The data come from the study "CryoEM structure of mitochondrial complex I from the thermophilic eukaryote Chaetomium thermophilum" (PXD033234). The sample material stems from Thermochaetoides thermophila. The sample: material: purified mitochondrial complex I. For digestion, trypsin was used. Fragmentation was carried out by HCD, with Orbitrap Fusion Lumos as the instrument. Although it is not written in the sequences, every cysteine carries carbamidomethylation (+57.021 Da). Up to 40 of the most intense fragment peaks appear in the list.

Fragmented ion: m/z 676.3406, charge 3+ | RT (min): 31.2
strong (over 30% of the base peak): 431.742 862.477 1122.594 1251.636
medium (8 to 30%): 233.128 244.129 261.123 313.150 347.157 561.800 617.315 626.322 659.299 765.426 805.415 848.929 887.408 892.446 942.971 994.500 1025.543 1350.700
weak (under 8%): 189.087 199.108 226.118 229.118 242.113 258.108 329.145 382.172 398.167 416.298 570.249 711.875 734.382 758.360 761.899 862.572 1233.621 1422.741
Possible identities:
1. AATSSSTAVEPYPGYELRK 99%
Precursor error: -0.4 ppm
Share of listed intensity explained: 87%
Bonds covered: 12 of 18
Neutral mass: 2026.000 Da
Residues the ladder does not order: T7-A8, G14-E16, L17-K19
Peak labels: 416.298 (y3), 765.426 (y6), 862.477 (y7), 431.742 (y7²⁺), 1025.543 (y8), 1122.594 (y9), 561.800 (y9²⁺), 1251.636 (y10), 626.322 (y10²⁺), 1350.700 (y11), 761.899 (y13²⁺), 805.415 (y14²⁺), 848.929 (y15²⁺), 892.446 (y16²⁺), 942.971 (y17²⁺), 244.129 (b3), 1233.621 (y10-H2O), 617.315 (y10-H2O²⁺), 226.118 (b3-H2O), 313.150 (b4-H2O), 659.299 (b8-H2O), 758.360 (b9-H2O), 887.408 (b10-H2O), 189.087 (internal TS), 229.118 (internal VE), 233.128 (internal PY-CO), 261.123 (internal PY), 347.157 (internal ATSS)